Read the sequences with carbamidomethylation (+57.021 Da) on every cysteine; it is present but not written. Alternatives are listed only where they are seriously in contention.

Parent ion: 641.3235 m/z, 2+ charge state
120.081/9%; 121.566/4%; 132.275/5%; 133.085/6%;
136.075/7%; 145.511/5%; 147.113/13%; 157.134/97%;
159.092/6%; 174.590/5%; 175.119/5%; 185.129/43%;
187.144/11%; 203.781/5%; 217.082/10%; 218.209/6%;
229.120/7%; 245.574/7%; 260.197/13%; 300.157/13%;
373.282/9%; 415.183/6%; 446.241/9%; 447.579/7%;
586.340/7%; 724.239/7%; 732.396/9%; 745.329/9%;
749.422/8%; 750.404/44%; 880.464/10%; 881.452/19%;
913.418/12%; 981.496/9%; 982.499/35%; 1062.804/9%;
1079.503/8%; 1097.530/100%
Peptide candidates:
1. ALDTMN(deam)FDILK	95%
Error: +0.2 ppm
Backbone bonds with an ion: 7 of 10
Species: Trichoplusia ni
Order taken from the database: A1-L2, N6-D8
Annotated peaks: 147.113 = y1+ | 260.197 = y2+ | 373.282 = y3+ | 750.404 = y6+ | 881.452 = y7+ | 982.499 = y8+ | 1097.530 = y9+ | 185.129 = b2+ | 300.157 = b3+ | 732.396 = y6-H2O+ | 1079.503 = y9-H2O+ | 157.134 = a2+ | 217.082 = internal DT | 229.120 = internal LD | 120.081 = immonium F

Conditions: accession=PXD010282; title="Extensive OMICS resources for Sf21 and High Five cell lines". Species listed for the study: Spodoptera frugiperda and Trichoplusia ni. Experimental condition: strain: High Five; material: cells; extract: tryptic peptides, high pH reversed-phase prefractionated; method: MaxQuant Andromeda peak list, HCD FTMS. The protease here was trypsin. Fragment peaks have been charge-reduced to 1+ wherever their charge could be determined.